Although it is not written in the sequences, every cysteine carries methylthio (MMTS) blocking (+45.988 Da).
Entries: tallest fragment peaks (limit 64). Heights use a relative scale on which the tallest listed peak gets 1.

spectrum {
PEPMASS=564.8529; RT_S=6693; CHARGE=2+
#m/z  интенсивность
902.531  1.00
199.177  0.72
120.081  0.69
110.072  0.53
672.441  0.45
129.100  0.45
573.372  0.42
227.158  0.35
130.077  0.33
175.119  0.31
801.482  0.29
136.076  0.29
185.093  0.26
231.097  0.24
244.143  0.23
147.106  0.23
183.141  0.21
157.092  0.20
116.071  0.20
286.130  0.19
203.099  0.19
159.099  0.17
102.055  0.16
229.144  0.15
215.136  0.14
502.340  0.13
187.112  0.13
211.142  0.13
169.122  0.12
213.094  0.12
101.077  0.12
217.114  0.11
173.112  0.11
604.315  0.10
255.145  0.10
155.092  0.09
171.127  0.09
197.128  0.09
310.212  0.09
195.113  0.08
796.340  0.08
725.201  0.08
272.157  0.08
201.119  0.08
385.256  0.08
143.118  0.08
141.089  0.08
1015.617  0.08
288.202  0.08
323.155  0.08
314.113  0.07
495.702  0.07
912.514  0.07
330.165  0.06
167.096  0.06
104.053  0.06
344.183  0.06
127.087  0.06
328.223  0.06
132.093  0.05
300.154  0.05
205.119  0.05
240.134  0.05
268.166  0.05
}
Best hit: LLTEVATILR (prob. 0.99)
PTMs: none | Chemical formula: C51H93N13O15 | Theoretical neutral mass: 1127.6914 Da | Organism: Campylobacter jejuni | Neutral mass: 1127.691 Da
Peak annotations: 902.531 = y8+; 672.441 = y6+; 573.372 = y5+; 175.119 = y1+; 801.482 = y7+; 102.055 = immonium E; 502.340 = y4+; 310.212 = b3-H2O+; 1015.617 = y9+; 288.202 = y2+; 330.165 = int TEV; 344.183 = int LTE; 328.223 = b3+; 300.154 = int EVA

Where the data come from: Sample from Campylobacter jejuni subsp. jejuni 81116. The sample: strain: 81116; genome: CP000814; material: cells; extract: periplasmic proteins (osmotic shock, TCA precipitation); medium: BHI with 5% fetal bovine serum; time: 16-18 h; setting: microaerobic, 37 °C. Digested with trypsin. For these measurements the instrument was Q Exactive.